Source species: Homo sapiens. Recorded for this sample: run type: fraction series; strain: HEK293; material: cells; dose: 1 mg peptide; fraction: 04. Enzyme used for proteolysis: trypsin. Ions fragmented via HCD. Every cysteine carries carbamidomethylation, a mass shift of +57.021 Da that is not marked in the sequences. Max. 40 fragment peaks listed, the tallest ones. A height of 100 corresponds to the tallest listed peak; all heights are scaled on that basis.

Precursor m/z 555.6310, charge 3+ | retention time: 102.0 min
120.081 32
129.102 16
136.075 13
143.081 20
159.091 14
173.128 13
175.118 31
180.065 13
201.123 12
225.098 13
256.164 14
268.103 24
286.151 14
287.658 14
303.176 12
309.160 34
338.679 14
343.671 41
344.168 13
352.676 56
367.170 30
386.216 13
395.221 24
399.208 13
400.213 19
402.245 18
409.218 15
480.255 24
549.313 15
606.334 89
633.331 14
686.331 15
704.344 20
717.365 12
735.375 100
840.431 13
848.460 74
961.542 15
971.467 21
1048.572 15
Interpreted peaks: 735.375 y6, 606.334 y5, 848.460 y7, 352.676 b6^2, 343.671 b6-H2O^2, 309.160 b5^2, 120.081 immonium F, 175.118 y1, 367.170 b3, 480.255 b4, 268.103 b2, 704.344 b6, 400.213 b7-H2O^2, 402.245 y3, 549.313 y4, 409.218 b7^2, 1048.572 y9, 686.331 b6-H2O, 961.542 y8, 286.151 y2-NH3, 225.098 internal HS, 173.128 internal SL-CO, 201.123 internal SL, 717.365 y6-H2O, 303.176 y2
Possible identities:
1. (carb)-SHVLHSLLEGFVQR - secure, 99%
Mods: carbamylation on the N-terminus | Monoisotopic mass: 1663.8794 Da | Error: -5.0 ppm | Explained intensity: 76% | Backbone bonds with an ion: 12 of 13 | Protein's organism: Homo sapiens | Order not shown by the fragments: S1-H2